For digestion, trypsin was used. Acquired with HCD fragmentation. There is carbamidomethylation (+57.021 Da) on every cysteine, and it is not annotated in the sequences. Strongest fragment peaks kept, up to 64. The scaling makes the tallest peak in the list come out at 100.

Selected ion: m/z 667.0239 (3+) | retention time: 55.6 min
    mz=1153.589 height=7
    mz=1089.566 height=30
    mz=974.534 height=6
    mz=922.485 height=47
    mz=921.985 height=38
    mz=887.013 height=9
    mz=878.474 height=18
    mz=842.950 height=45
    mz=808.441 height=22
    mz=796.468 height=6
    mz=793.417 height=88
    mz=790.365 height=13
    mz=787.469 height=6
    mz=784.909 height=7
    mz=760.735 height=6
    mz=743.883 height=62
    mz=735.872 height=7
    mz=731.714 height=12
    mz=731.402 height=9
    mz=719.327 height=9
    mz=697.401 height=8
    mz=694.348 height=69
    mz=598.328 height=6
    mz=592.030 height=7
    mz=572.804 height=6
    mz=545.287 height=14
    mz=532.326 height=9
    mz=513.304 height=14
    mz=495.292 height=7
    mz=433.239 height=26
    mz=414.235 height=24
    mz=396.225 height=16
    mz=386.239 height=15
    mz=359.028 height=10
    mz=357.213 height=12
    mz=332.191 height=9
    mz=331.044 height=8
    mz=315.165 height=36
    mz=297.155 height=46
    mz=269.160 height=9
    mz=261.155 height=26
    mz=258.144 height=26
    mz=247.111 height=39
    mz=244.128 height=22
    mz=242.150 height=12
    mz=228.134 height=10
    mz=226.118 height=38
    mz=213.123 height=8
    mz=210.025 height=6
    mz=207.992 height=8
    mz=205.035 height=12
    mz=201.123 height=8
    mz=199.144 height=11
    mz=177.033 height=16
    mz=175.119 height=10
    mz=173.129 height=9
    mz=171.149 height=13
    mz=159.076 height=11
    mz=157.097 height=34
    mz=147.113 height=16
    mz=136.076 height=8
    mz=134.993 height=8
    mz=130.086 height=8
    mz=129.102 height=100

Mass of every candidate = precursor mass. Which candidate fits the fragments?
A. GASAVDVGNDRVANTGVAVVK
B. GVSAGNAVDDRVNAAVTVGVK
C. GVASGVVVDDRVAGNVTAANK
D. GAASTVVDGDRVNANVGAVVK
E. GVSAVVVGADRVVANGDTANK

Pick E, GVSAVVVGADRVVANGDTANK.

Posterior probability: 0.99
Annotation: a2 at 129.102, y1-17 at 130.086, y1 at 147.113, b2 at 157.097, internal SA at 159.076, internal VV-28 at 171.149, internal VV at 199.144, b3-18 at 226.118, internal VGA at 228.134, b3 at 244.128, internal VSA at 258.144, y2 at 261.155, b4-18 at 297.155, b4 at 315.165, y3 at 332.191, internal VSAV at 357.213, a5 at 386.239, b5-18 at 396.225, b5 at 414.235, y4 at 433.239, b6-18 at 495.292, b6 at 513.304, y11^2 at 572.804, y14^2 at 694.348, y7 at 719.327, y15^2 at 743.883, y16-17^2 at 784.909, y8 at 790.365, y16^2 at 793.417, y17^2 at 842.950, y18^2 at 878.474, y19^2 at 921.985, y19^2+i at 922.485